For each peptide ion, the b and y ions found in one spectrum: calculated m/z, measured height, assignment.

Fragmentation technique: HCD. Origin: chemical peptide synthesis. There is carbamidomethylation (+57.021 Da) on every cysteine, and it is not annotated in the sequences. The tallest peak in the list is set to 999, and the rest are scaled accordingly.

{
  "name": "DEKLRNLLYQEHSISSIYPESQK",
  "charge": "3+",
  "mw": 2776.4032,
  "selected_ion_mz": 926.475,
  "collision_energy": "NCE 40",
  "peaks": [[147.1128,450,"y1"],[245.0768,70,"b2"],[275.1714,140,"y2"],[362.2034,699,"y3"],[373.1718,40,"b3"],[435.2456,50,"b7++"],[486.2558,70,"b4"],[491.2460,120,"y4"],[491.7876,60,"b8++"],[588.2988,999,"y5"],[637.3486,70,"b10++"],[642.3569,90,"b5"],[701.8699,70,"b11++"],[751.3621,250,"y6"],[756.3999,420,"b6"],[770.3994,280,"b12++"],[813.9153,410,"b13++"],[869.4839,170,"b7"],[870.4574,150,"b14++"],[913.9734,100,"b15++"],[951.4782,50,"y8"],[982.5680,340,"b8"],[1014.0314,50,"b17++"],[1038.5103,60,"y9"],[1145.6313,220,"b9"],[1273.6899,150,"b10"],[1402.7325,170,"b11"]]
}

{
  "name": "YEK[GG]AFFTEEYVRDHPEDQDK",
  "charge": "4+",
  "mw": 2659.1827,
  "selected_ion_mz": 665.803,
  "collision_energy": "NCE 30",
  "peaks": [[147.1128,370,"y1"],[262.1397,190,"y2"],[293.1132,330,"b2"],[366.1639,659,"y6++"],[390.1983,330,"y3"],[505.2253,380,"y4"],[510.8988,90,"y12+++"],[535.2511,440,"b3"],[570.2574,110,"y9++"],[587.5956,100,"y14+++"],[606.2882,170,"b4"],[619.7916,170,"y10++"],[634.2679,250,"y5"],[636.6184,120,"y15+++"],[685.6412,100,"y16+++"],[701.3233,440,"y11++"],[731.3206,859,"y6"],[753.3566,280,"b5"],[765.8446,549,"y12++"],[790.0328,80,"y18+++"],[800.3574,230,"b18+++"],[830.3659,729,"y13++"],[868.3795,270,"y7"],[880.8897,999,"y14++"],[900.4250,120,"b6"],[954.4240,729,"y15++"],[1027.9581,380,"y16++"],[1063.4767,270,"y17++"]]
}

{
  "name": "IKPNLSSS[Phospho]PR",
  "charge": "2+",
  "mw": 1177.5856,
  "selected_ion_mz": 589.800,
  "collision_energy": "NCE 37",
  "peaks": [[175.1190,180,"y1"],[242.1863,90,"b2"],[272.1717,999,"y2"],[469.2106,60,"y8++"],[526.2021,40,"y4"],[533.2581,60,"y9++"],[613.2341,130,"y5"],[726.3182,120,"y6"],[937.4139,310,"y8"]]
}

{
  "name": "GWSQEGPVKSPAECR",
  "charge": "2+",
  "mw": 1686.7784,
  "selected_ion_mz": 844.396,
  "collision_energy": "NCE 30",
  "peaks": [[244.1080,333,"b2"],[335.1496,444,"y2"],[550.7795,333,"y10++"],[615.3008,222,"y11++"],[632.2820,666,"y5"],[679.3301,222,"y12++"],[719.3141,888,"y6"],[722.8461,777,"y13++"],[847.4091,444,"y7"],[1043.5303,555,"y9"],[1056.5109,222,"b10"],[1100.5518,999,"y10"],[1229.5942,333,"y11"],[1353.6433,111,"b13"]]
}

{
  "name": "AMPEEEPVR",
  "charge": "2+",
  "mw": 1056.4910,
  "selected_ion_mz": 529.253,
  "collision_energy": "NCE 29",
  "peaks": [[175.1190,70,"y1"],[203.0849,40,"b2"],[371.2401,80,"y3"],[428.2140,999,"y7++"],[493.7342,10,"y8++"],[500.2827,60,"y4"],[629.3253,220,"y5"],[758.3679,160,"y6"],[855.4207,330,"y7"]]
}

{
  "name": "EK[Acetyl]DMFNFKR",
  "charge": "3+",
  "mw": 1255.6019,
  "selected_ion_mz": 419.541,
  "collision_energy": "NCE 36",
  "peaks": [[175.1190,969,"y1"],[225.6448,70,"y3++"],[282.6663,60,"y4++"],[300.1554,60,"b2"],[303.2139,430,"y2"],[356.2005,100,"y5++"],[415.1823,90,"b3"],[421.7207,70,"y6++"],[450.2823,789,"y3"],[479.2342,60,"y7++"],[564.3253,999,"y4"],[711.3937,979,"y5"]]
}

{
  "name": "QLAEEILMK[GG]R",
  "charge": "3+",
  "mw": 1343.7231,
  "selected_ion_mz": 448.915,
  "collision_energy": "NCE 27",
  "peaks": [[175.1190,150,"y1"],[242.1499,70,"b2"],[274.6523,80,"y3++"],[313.1870,20,"b3"],[331.1943,190,"y4++"],[387.7364,30,"y5++"],[417.2568,230,"y2"],[442.2296,60,"b4"],[452.2577,20,"y6++"],[548.2973,999,"y3"],[552.2975,60,"y8++"],[571.2722,250,"b5"],[661.3814,759,"y4"],[684.3563,160,"b6"],[774.4655,100,"y5"],[797.4404,10,"b7"],[903.5081,60,"y6"]]
}

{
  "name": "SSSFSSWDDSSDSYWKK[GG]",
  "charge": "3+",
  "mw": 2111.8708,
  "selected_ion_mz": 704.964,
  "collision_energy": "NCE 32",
  "peaks": [[175.0713,539,"b2"],[261.1557,539,"y1"],[262.1034,90,"b3"],[369.7003,30,"y4++"],[389.2507,999,"y2"],[409.1718,70,"b4"],[413.2163,20,"y5++"],[496.2038,40,"b5"],[575.3300,879,"y3"],[583.2358,20,"b6"],[738.3933,340,"y4"],[765.8284,80,"y11++"],[809.3444,50,"y12++"],[825.4254,390,"y5"],[852.8605,50,"y13++"],[940.4523,290,"y6"],[969.9106,30,"y15++"],[1027.4844,250,"y7"],[1114.5164,240,"y8"],[1229.5433,220,"y9"],[1344.5702,280,"y10"],[1530.6495,60,"y11"]]
}

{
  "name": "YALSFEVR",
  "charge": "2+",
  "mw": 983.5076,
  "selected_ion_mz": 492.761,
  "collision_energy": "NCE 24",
  "peaks": [[175.1190,30,"y1"],[235.1077,639,"b2"],[274.1874,70,"y2"],[348.1918,90,"b3"],[375.7109,100,"y6++"],[403.2299,60,"y3"],[435.2238,30,"b4"],[550.2984,240,"y4"],[637.3304,709,"y5"],[750.4145,999,"y6"],[821.4516,280,"y7"]]
}

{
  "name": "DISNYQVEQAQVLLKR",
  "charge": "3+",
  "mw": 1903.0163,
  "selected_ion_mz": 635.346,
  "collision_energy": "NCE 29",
  "peaks": [[175.1190,90,"y1"],[229.1183,250,"b2"],[303.2139,50,"y2"],[316.1503,40,"b3"],[414.2767,20,"y7++"],[416.2980,80,"y3"],[430.1932,20,"b4"],[478.3060,20,"y8++"],[529.3820,100,"y4"],[542.8273,100,"y9++"],[592.3615,180,"y10++"],[593.2566,40,"b5"],[628.4504,80,"y5"],[656.3908,210,"y11++"],[721.3151,10,"b6"],[737.9225,300,"y12++"],[756.5090,90,"y6"],[794.9439,160,"y13++"],[827.5461,120,"y7"],[838.4600,999,"y14++"],[955.6047,110,"y8"],[1084.6473,210,"y9"],[1183.7157,120,"y10"],[1311.7743,30,"y11"]]
}